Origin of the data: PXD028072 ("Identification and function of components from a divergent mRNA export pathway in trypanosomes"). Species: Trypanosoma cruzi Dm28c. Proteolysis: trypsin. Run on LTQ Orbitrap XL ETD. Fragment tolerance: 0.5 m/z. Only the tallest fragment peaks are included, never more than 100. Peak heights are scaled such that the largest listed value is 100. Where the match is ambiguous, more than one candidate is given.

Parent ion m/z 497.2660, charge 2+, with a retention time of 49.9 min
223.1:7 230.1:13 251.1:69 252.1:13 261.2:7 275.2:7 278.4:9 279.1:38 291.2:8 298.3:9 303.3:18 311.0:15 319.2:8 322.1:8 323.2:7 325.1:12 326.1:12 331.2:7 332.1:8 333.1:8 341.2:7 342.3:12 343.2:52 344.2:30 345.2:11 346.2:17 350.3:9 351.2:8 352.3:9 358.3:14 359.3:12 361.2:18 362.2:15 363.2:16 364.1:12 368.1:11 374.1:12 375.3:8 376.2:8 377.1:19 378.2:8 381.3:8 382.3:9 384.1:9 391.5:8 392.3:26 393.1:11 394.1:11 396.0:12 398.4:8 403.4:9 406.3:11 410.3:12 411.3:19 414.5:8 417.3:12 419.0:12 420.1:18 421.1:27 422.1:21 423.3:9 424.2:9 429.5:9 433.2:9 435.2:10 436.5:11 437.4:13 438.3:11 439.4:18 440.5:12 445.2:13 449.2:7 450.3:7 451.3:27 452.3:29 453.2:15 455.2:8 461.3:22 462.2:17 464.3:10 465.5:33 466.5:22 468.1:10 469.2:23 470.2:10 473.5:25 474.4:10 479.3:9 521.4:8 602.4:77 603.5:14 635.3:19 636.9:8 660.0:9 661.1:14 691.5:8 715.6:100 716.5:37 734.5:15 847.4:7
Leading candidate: DYLEGLGVK
How sure: high
Modifications: none | Chemical formula: C45H72N10O15 | Mass error: -0.4 ppm | Backbone bonds with an ion: 5 of 8 | Precursor neutral mass: 992.517 Da
Annotated peaks:
y3+ +GVK: 303.3
y5+ +GL: 473.5
y6+ +E: 602.4
y7+ +L: 715.6
b2+ +DY: 279.1
b3+ +L: 392.3
b6+ +EGL: 691.5
b8+ +GV: 847.4
b2-H2O+: 261.2
a2+: 251.1
y5+ 13C: 474.4
y6+ 13C: 603.5
y7+ 13C: 716.5